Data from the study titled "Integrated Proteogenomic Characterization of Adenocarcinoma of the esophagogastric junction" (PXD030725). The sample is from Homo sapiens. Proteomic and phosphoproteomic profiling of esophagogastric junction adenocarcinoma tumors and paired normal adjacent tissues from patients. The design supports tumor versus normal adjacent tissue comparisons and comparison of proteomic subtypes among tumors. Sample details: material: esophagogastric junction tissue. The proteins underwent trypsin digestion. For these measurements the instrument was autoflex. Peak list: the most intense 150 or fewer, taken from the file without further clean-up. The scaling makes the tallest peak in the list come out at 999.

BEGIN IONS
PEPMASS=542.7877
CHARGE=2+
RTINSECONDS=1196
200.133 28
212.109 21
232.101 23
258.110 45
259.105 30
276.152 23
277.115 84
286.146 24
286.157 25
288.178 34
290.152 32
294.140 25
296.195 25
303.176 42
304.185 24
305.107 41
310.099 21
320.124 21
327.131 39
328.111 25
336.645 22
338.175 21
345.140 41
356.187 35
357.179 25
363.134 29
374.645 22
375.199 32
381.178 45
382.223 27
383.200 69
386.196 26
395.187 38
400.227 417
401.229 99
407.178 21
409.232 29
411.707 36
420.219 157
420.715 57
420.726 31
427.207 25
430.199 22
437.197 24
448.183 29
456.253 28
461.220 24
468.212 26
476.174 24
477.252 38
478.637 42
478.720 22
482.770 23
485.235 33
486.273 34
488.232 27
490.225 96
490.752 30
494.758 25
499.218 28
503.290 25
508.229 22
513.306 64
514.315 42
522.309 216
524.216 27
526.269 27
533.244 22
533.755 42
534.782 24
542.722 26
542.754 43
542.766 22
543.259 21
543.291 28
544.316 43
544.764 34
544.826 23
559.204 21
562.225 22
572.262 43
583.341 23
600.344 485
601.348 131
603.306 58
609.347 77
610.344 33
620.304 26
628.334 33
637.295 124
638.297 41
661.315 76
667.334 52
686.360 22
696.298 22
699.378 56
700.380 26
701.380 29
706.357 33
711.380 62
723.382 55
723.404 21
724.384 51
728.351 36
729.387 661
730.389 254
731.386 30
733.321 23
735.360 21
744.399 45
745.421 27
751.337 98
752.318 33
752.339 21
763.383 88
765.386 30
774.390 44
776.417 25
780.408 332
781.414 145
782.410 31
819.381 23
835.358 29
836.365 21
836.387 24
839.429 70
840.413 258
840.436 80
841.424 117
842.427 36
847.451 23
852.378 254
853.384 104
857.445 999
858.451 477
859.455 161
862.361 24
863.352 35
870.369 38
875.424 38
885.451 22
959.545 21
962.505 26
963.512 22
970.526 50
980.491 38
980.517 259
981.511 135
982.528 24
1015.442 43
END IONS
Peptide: NIQESLPQR
Probability: 99%
Share of listed intensity explained: 49%
Bonds covered: 7 of 8
Species: Homo sapiens
Observed mass: 1083.561 Da
Residues the ladder does not order: Q8-R9
Peak identities:
303.176,y2
400.227,y3
513.306,y4
600.344,y5
729.387,y6
857.445,y7
970.526,y8
356.187,b3
485.235,b4
572.262,b5
286.146,y2-NH3
383.200,y3-NH3
711.380,y6-H2O
839.429,y7-H2O
840.413,y7-NH3
420.219,y7-H2O^2
420.715,y7-NH3^2
477.252,y8-NH3^2
338.175,b3-H2O
468.212,b4-NH3
667.334,b6-H2O
765.386,b7-NH3
345.140,QES internal
401.229,y3 13C
514.315,y4 13C
601.348,y5 13C
730.389,y6 13C
731.386,y6 13C2
841.424,y7-NH3 13C
842.427,y7-NH3 13C2
858.451,y7 13C
859.455,y7 13C2